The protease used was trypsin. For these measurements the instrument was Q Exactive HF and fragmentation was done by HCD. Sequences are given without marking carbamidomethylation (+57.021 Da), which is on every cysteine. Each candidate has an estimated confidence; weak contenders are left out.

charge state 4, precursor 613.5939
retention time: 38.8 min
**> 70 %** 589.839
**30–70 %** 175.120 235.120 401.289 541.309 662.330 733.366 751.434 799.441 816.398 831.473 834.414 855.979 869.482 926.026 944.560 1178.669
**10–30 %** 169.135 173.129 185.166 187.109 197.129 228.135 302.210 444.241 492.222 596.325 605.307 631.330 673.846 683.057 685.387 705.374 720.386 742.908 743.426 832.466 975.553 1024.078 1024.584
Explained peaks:
mz,ion
175.120,y1
228.135,VQ internal
235.120,PH internal
492.222,b4
541.309,y9^2+
589.839,y10^2+
605.307,b5
662.330,b6
705.374,a7
733.366,b7
751.434,y13-17^2+
816.398,b8-18
831.473,y7
834.414,b8
944.560,y8
1178.669,y10
Proposed peptide: RGDYLGATVQVIPHITNAIKER [90%]
PTMs: none | Formula: C108H179N33O32 | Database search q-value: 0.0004 | Precursor neutral mass: 2450.346 Da